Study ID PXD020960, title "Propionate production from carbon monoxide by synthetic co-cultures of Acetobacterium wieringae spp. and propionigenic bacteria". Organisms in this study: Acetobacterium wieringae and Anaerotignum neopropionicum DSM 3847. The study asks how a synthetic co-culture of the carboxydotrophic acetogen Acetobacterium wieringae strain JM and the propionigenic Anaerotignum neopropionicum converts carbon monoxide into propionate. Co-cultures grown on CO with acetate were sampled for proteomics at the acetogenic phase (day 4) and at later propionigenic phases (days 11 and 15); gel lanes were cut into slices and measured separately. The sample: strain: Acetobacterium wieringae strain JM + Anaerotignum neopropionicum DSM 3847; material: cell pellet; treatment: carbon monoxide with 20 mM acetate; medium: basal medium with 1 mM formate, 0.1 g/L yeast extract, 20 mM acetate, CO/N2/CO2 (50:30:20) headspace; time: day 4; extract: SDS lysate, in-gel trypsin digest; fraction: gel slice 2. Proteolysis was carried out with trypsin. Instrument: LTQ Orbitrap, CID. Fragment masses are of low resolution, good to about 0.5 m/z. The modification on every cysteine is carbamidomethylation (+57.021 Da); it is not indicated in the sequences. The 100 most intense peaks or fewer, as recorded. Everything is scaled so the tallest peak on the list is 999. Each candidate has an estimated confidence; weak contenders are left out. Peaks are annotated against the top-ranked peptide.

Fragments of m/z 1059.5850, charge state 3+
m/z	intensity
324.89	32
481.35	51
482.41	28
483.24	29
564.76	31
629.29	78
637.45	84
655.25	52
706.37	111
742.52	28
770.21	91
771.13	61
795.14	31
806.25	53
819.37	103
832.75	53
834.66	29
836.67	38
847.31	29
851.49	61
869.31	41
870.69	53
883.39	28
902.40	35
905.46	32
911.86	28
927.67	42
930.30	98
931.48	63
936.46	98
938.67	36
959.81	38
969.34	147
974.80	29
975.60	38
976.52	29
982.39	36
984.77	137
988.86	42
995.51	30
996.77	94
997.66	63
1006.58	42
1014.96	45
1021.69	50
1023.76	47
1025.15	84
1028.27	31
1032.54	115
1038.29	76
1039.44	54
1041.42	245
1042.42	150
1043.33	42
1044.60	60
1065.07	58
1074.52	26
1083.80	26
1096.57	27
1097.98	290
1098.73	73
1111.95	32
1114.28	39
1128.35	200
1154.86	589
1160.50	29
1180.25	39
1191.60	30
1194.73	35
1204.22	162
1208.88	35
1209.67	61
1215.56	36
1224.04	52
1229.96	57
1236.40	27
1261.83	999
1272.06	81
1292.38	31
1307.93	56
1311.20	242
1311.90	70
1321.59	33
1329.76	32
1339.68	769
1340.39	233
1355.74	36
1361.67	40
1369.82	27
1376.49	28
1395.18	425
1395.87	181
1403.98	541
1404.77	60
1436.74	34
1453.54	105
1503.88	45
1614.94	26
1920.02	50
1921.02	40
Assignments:
mz,ion
706.37,y6
819.37,y7
1128.35,y10
1355.74,y12
927.67,y17^2+
984.77,y18^2+
1041.42,y19^2+
1097.98,y20^2+
1154.86,y21^2+
1204.22,y22^2+
1261.83,y23^2+
1311.20,y24^2+
1339.68,y25^2+
1403.98,y26^2+
936.46,y26^3+
1453.54,y27^2+
969.34,y27^3+
1503.88,y28^2+
655.25,b7
869.31,b9
982.39,b10
1096.57,b11
1209.67,b12
1025.15,b20^2+
930.30,y26-H2O^3+
637.45,b7-H2O
1191.60,b12-H2O
770.21,b8 or y21^3+
1032.54,y19-NH3^2+ or y19-H2O^2+
1395.18,y26-NH3^2+ or y26-H2O^2+
Assignment: VATVQGVDVLNINELANAVKPIVLPGEEM[Oxidation]K, probability 0.98
Modified residues: oxidation on M29 | Formula: C140H238N36O45S | Mass error: +5.3 ppm | Share of listed intensity explained: 63% | Bonds covered: 16 of 29 | Measured neutral mass: 3175.733 Da | Stretches of unproven order: V1-A2, E14-A18, V19-K20, P21-V23, P25-K30